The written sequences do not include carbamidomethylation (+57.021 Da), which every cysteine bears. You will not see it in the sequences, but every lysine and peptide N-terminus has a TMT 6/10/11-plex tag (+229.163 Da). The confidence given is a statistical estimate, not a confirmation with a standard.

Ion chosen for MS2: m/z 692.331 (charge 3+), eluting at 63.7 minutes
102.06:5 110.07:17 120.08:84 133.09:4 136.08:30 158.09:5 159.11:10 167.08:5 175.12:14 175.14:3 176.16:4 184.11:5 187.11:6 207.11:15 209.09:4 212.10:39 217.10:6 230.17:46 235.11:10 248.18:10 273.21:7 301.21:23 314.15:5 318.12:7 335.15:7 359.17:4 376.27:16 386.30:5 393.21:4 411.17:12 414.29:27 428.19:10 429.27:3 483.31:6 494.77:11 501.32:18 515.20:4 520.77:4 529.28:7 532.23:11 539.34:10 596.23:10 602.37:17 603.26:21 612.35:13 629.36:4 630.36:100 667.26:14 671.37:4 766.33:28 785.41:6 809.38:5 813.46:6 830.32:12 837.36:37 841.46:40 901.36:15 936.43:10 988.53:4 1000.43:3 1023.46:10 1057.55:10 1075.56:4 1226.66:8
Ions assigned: {"102.06": "immonium E", "120.08": "immonium F", "136.08": "immonium Y", "158.09": "y1-NH3", "159.11": "int SV-CO", "175.12": "y1", "184.11": "int PN-CO", "187.11": "int SV", "207.11": "int FS-CO", "212.10": "int PN", "217.10": "int FS-H2O", "230.17": "intact tag", "235.11": "int FS", "273.21": "a1", "301.21": "b1", "318.12": "y2-NH3", "335.15": "y2", "359.17": "int PNF", "386.30": "a2", "414.29": "b2", "483.31": "b3-H2O", "501.32": "b3", "532.23": "y4-CH4SO", "596.23": "y4", "602.37": "a4", "603.26": "y5-CH4SO", "612.35": "b4-H2O", "630.36": "b4", "667.26": "y5", "766.33": "y6-CH4SO", "813.46": "a6", "830.32": "y6", "837.36": "y7-CH4SO", "841.46": "b6", "901.36": "y7", "936.43": "y8-CH4SO", "988.53": "b7", "1000.43": "y8", "1023.46": "y9-CH4SO", "1057.55": "b8-H2O", "1075.56": "b8"}
Proposed peptide: AISEPNFSVAYANM[Oxidation]CR
P(correct): 99%
Modifications: oxidation on M14 | Calculated mass: 2073.9815 Da | Share of listed intensity explained: 83% | Bond coverage: 13 of 15 | Protein's organism: Mus musculus | Precursor neutral mass: 2073.971 Da

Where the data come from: Sample origin: Mus musculus. Sample conditions: material: CD4+ T cell blasts; extract: streptavidin affinity purification; mixed: p110δ-AviTag vs control pull-down, unstimulated vs TCR-stimulated. Peptides were produced with trypsin as the protease. Instrument used: Q Exactive Plus. Fragmentation used: HCD.